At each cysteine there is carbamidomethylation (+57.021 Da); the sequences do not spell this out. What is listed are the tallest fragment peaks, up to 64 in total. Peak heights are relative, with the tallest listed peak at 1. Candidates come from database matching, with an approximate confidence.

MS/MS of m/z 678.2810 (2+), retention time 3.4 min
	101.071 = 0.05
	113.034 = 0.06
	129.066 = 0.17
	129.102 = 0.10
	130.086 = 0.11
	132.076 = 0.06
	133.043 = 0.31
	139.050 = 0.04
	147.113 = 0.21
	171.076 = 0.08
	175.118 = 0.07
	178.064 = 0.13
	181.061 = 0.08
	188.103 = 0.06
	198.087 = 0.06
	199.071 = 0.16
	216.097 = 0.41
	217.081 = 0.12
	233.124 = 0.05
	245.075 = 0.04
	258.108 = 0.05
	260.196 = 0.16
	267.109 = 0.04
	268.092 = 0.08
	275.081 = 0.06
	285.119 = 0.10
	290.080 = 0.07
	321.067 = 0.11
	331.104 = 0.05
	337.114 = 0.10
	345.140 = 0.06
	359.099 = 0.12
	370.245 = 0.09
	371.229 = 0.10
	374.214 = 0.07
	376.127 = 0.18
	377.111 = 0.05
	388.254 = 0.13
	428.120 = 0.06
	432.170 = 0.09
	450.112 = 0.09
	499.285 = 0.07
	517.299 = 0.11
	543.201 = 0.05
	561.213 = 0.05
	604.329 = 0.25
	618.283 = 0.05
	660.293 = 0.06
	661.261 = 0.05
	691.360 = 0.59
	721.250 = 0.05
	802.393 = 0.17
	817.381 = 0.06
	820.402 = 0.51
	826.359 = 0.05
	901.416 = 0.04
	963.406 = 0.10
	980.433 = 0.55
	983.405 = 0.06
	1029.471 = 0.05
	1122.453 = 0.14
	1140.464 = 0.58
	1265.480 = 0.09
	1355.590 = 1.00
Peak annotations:
mz,ion
147.113,y1 +K
260.196,y2 +I
388.254,y3 +Q
517.299,y4 +E
604.329,y5 +S
691.360,y6 +S
820.402,y7 +E
980.433,y8 +C
1140.464,y9 +C
216.097,b2 +TN
376.127,b3 +C
129.102,y1-18
130.086,y1-17
370.245,y3-18
371.229,y3-17
499.285,y4-18
802.393,y7-18
963.406,y8-17
1122.453,y9-18
198.087,b2-18
199.071,b2-17
359.099,b3-17
188.103,a2
217.081,int(ES)
258.108,int(EQ)
275.081,int(NC)
290.080,int(CE)
321.067,int(CC)
345.140,int(SEQ)
377.111,int(CES)
432.170,int(SSEQ)
450.112,int(CCE)
101.071,imm(Q)
133.043,imm(C(cam))
Proposed peptide: TNCCESSEQIK - high
Matched intensity: 67% | Backbone bonds with an ion: 9 of 10 | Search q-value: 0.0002 | Measured neutral mass: 1354.547 Da | Stretches of unproven order: T1-N2

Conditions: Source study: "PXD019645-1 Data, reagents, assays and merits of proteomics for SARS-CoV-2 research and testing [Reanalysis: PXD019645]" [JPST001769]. Digestion of the proteins employed trypsin. Spectrometer: Orbitrap Fusion Lumos.